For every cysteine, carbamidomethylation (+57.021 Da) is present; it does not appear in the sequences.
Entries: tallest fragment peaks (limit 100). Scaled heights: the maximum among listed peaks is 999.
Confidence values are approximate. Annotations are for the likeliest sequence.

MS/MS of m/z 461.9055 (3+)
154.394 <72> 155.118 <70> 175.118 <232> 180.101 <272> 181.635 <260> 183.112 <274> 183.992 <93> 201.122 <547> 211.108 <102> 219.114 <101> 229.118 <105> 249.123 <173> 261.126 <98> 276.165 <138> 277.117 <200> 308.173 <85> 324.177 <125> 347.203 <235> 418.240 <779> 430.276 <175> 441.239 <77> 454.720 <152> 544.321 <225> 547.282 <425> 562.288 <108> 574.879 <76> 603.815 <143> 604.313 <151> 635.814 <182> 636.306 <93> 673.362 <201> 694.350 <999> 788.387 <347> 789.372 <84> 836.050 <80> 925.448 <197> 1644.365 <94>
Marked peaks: 175.118 = y1, 261.126 = b2, 430.276 = y4, 544.321 = y5, 603.815 = y11-64^2, 604.313 = y11-64^2 isotope, 635.814 = y11^2, 673.362 = y6, 788.387 = y7, 925.448 = y8
Candidate: LM(+15.99)VVHDENGVVR
Match confidence: secure
Calculated monoisotopic mass: 1382.6976 Da; Mass error: -2.1 ppm; Matched intensity: 25%; Backbone bonds with an ion: 8 of 11; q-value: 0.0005; From protein: Iron transporter SMF3 (SMF3, Q12078); Protein's organism: Saccharomyces cerevisiae; Neutral mass: 1382.695 Da
Likely interfering peptide: EVFEAATR, 2+, precursor 461.73. Ions: 229.118 = b2, 276.165 = y2, 347.203 = y3, 418.240 = y4, 547.282 = y5, 694.350 = y6

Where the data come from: The biological material was derived from Saccharomyces cerevisiae. Sample details: strain: BY4741; material: isolated vacuoles; genotype: wild type; time: stationary phase. Proteolysis: trypsin. MS/MS on Orbitrap Eclipse, fragmentation by HCD.